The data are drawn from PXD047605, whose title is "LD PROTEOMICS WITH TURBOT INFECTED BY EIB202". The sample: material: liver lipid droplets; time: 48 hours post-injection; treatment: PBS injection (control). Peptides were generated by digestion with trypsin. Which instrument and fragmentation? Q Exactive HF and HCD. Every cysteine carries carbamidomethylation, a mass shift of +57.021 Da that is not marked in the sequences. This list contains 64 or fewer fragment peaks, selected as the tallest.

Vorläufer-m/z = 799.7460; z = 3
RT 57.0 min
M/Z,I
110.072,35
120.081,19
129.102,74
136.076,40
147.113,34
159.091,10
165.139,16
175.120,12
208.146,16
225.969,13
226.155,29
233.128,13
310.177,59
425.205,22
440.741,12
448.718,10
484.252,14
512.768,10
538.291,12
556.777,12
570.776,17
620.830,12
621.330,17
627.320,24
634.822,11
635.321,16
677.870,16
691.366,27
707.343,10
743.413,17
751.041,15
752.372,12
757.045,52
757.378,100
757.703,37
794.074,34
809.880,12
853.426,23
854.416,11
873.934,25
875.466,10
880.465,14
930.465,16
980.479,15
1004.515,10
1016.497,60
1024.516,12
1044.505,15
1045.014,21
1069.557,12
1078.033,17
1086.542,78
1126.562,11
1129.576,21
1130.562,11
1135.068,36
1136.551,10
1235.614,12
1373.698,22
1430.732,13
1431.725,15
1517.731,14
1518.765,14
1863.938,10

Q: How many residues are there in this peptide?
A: The peptide is 21 residues long.

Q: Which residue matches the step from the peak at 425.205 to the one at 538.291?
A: Spacing 113.086 -> leucine or isoleucine (L/I), residue mass 113.084.

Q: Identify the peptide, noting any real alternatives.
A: KPPSSVFHSGPFIYSDILDYK
Estimated confidence: 0.99

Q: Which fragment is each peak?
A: 110.07 [imm H], 120.08 [imm F], 129.10 [y1-H2O], 136.08 [imm Y], 147.11 [y1], 208.15 [b2-H2O], 226.16 [b2], 310.18 [y2], 425.21 [y3], 440.74 [b8(2+)], 484.25 [b9(2+)], 512.77 [b10(2+)], 538.29 [y4], 556.78 [y9-NH3(2+)], 634.82 [b12(2+)], 635.32 [b12(2+)+i], 691.37 [b13(2+)], 707.34 [y12-NH3(2+)], 743.41 [b7], 757.05 [y20(3+)], 757.38 [y20(3+)+i], 794.07 [precursor-NH3(3+)], 853.43 [y7], 873.93 [b16(2+)], 880.47 [b8], 930.47 [b17(2+)], 1016.50 [y8], 1024.52 [b10], 1044.51 [b19(2+)], 1045.01 [b19(2+)+i], 1078.03 [y19-NH3(2+)], 1086.54 [y19(2+)], 1126.56 [y20-NH3(2+)], 1129.58 [y9], 1135.07 [y20(2+)], 1373.70 [y11], 1430.73 [y12], 1431.73 [y12+i], 1517.73 [y13]